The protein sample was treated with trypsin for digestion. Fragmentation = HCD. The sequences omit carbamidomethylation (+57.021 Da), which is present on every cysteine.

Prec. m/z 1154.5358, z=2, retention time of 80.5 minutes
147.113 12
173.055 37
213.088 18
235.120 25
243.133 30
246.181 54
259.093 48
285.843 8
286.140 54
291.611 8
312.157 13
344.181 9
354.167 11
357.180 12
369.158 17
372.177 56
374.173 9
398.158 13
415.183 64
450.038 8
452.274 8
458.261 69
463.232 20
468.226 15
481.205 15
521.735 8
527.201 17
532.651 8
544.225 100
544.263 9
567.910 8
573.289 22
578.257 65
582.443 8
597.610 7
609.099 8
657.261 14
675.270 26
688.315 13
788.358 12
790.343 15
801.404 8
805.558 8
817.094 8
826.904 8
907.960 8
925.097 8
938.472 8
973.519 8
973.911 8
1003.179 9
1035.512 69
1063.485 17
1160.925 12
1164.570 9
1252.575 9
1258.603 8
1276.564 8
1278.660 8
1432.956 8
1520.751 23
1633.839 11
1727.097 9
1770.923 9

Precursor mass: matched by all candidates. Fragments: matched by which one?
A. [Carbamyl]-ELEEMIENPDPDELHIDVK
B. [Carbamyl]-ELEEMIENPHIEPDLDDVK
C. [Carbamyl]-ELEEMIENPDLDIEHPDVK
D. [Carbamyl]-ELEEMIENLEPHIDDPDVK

The answer is [Carbamyl]-ELEEMIENLEPHIDDPDVK, option D. b and y ions matched: 10 for A, 11 for B, 11 for C and 15 for D.

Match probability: 0.99
Assigned peaks:
m/z 147.113: y1
m/z 173.055: b1
m/z 213.088: int. DP
m/z 235.120: int. PH
m/z 243.133: int. LE
m/z 246.181: y2
m/z 259.093: int. EE
m/z 286.140: b2
m/z 312.157: int. PDV
m/z 344.181: y3-NH3
m/z 354.167: int. LEE-H2O
m/z 357.180: int. IEN
m/z 372.177: int. LEE
m/z 374.173: int. EMI
m/z 415.183: b3
m/z 458.261: y4
m/z 463.232: int. PHID
m/z 481.205: int. HIDD
m/z 544.225: b4
m/z 573.289: y5
m/z 578.257: int. PHIDD
m/z 657.261: b5-H2O
m/z 675.270: b5
m/z 688.315: y6
m/z 788.358: b6
m/z 801.404: y7
m/z 938.472: y8
m/z 1035.512: y9
m/z 1164.570: y10